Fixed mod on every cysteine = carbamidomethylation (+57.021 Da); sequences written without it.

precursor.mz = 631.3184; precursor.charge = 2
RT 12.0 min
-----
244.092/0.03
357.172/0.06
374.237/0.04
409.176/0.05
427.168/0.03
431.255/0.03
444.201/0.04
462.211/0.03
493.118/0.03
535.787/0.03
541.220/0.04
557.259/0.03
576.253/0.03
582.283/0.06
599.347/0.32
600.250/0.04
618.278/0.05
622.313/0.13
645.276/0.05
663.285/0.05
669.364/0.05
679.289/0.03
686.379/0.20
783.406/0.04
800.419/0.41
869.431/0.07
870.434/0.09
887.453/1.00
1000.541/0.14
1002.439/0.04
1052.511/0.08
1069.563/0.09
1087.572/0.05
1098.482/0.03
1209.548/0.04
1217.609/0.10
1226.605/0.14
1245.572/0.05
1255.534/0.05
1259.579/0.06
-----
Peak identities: 244.092 [b3-H2O] | 357.172 [b4-H2O] | 374.237 [y3] | 431.255 [y4] | 444.201 [b5-H2O] | 462.211 [b5] | 535.787 [y11-NH3 2+] | 576.253 [b6] | 599.347 [y6] | 622.313 [precursor-H2O 2+] | 645.276 [b7-H2O] | 663.285 [b7] | 669.364 [y7-NH3] | 686.379 [y7] | 783.406 [y8-NH3] | 800.419 [y8] | 869.431 [y9-H2O] | 870.434 [y9-NH3] | 887.453 [y9] | 1000.541 [y10] | 1002.439 [b11] | 1069.563 [y11-H2O] | 1087.572 [y11] | 1098.482 [b12-NH3]
Proposed peptide: SSSISNSPAGNLK
Probability correct: 99%
Modifications: none
Monoisotopic mass: 1260.6310 Da
Error: -6.9 ppm
Matched intensity: 78%
Cleavages seen: 9 of 12
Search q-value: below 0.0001
Organism: Periconia digitata

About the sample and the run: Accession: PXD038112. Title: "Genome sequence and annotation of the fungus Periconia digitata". Sample source (organism): Periconia digitata. Recorded for this sample: strain: Y3 (CNCM I-4278); material: mycelium. Cleaved with trypsin. Measured on timsTOF Pro.